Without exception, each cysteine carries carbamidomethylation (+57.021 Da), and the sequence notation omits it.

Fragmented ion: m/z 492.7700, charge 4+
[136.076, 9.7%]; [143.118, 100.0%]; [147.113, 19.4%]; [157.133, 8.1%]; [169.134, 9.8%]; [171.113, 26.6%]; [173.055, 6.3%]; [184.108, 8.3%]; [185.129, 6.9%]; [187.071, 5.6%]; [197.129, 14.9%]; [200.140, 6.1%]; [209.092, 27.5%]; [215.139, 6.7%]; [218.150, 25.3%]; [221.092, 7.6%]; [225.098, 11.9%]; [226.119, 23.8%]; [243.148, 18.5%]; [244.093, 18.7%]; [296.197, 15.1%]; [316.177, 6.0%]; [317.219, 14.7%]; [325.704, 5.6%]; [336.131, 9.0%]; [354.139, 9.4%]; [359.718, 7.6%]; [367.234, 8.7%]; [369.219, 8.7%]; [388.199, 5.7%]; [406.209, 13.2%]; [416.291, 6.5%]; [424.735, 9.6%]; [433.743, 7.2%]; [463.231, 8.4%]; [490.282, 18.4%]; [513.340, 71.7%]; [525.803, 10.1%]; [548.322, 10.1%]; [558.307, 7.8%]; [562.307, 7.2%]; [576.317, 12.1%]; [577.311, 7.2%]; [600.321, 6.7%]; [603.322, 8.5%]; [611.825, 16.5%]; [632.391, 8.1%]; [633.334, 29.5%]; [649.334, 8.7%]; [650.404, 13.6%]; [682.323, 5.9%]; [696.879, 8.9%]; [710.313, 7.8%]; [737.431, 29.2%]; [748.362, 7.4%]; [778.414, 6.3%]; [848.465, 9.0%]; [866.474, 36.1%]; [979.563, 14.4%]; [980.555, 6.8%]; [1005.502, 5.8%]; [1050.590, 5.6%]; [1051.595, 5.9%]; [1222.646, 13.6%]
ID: AVNKYGIGDALESHPVVAK
Certainty: 99%
Also possible: nothing close
Calculated monoisotopic mass: 1967.0476 Da; Precursor mass error: +1.7 ppm; Bonds covered: 15 of 18; Neutral mass: 1967.051 Da; Residues whose order the peaks leave open: A1-V2, N3-K4, G8-D9
Fragment annotation: 136.08 [immonium Y] | 143.12 [a2] | 147.11 [y1] | 157.13 [int AL-28] | 169.13 [int PV-28] | 171.11 [b2] | 173.06 [int GD] | 185.13 [int AL] | 187.07 [int DA] | 197.13 [int PV] | 200.14 [y2-18] | 218.15 [y2] | 221.09 [int YG] | 225.10 [int SH] | 243.15 [int NK] | 244.09 [int GDA] | 296.20 [int PVV] | 317.22 [y3] | 325.70 [y6(2+)] | 336.13 [int ESH-18] | 354.14 [int ESH] | 367.23 [int PVVA] | 369.22 [y7(2+)] | 406.21 [int NKY] | 416.29 [y4] | 424.74 [y8-18(2+)] | 433.74 [y8(2+)] | 463.23 [int NKYG] | 490.28 [y9(2+)] | 513.34 [y5] | 525.80 [y10(2+)] | 548.32 [a5] | 558.31 [b5-18] | 576.32 [b5] | 611.83 [y12(2+)] | 633.33 [b6] | 650.40 [y6] | 696.88 [y14(2+)] | 737.43 [y7] | 778.41 [y15(2+)] | 848.47 [y8-18] | 866.47 [y8] | 979.56 [y9] | 1050.59 [y10] | 1051.60 [y10 13C] | 1222.65 [y12]

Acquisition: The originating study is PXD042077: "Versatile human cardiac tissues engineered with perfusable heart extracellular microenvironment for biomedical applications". Material from Sus scrofa domesticus was analysed. Experimental condition: material: decellularized heart extracellular matrix hydrogel. Enzyme: trypsin. Run on Q Exactive HF, fragmented with HCD.